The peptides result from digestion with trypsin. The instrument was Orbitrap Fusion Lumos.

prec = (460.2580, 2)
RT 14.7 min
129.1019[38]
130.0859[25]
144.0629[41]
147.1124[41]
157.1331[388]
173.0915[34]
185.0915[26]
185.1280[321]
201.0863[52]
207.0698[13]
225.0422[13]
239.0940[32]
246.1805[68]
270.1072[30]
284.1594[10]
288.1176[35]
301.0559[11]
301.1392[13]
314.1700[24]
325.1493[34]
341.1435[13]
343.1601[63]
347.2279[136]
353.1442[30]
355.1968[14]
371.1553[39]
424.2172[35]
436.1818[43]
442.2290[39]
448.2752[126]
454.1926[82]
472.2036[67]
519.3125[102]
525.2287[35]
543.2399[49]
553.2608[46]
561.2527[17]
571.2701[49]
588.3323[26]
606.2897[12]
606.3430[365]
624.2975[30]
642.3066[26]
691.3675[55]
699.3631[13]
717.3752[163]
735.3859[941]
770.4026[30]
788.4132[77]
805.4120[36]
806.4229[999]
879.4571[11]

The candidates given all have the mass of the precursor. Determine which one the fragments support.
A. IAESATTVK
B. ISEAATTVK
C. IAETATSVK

Option A, IAESATTVK.

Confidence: 99%
Peak assignments: 147.1124: y1+ +K, 246.1805: y2+ +V, 347.2279: y3+ +T, 448.2752: y4+ +T, 519.3125: y5+ +A, 606.3430: y6+ +S, 735.3859: y7+ +E, 806.4229: y8+ +A, 185.1280: b2+ +IA, 314.1700: b3+ +E, 129.1019: y1-H2O+, 130.0859: y1-NH3+, 588.3323: y6-H2O+, 717.3752: y7-H2O+, 788.4132: y8-H2O+, 157.1331: a2+, 173.0915: AT internal, 201.0863: AE internal, 270.1072: AES-H2O internal, 288.1176: AES internal